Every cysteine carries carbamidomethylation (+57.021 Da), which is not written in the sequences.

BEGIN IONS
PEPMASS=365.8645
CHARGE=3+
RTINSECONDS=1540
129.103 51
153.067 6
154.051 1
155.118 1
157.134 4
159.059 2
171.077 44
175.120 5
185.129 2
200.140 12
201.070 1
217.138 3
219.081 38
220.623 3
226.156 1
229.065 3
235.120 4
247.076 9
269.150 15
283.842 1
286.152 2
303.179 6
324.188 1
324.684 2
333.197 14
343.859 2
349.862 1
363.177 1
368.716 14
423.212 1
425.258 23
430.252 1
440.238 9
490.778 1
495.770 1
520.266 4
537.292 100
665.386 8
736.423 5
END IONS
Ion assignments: 157.134 = int. LA-CO | 175.120 = y1 | 185.129 = int. LA | 200.140 = int. AK | 219.081 = a2 | 220.623 = y3++ | 226.156 = int. KP | 229.065 = b2-H2O | 235.120 = int. PH | 247.076 = b2 | 269.150 = y4++ | 283.842 = y7+++ | 286.152 = y2-NH3 | 303.179 = y2 | 324.684 = y5-NH3++ | 333.197 = y5++ | 363.177 = int. PHQ | 368.716 = y6++ | 423.212 = y3-NH3 | 425.258 = y7++ | 440.238 = y3 | 490.778 = y8++ | 520.266 = y4-NH3 | 537.292 = y4 | 665.386 = y5 | 736.423 = y6
Top hit: DMLAKPHQR [firm]
PTMs: none
Elemental formula: C46H78N16O13S
Calculated monoisotopic mass: 1094.5655 Da
Error: +5.6 ppm
Protein: Pleckstrin homology domain-containing family G member 5 (PLEKHG5, O94827)
Position in protein: 479-487
Species: Homo sapiens

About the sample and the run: Sample species: Homo sapiens. Fragmentation technique: HCD.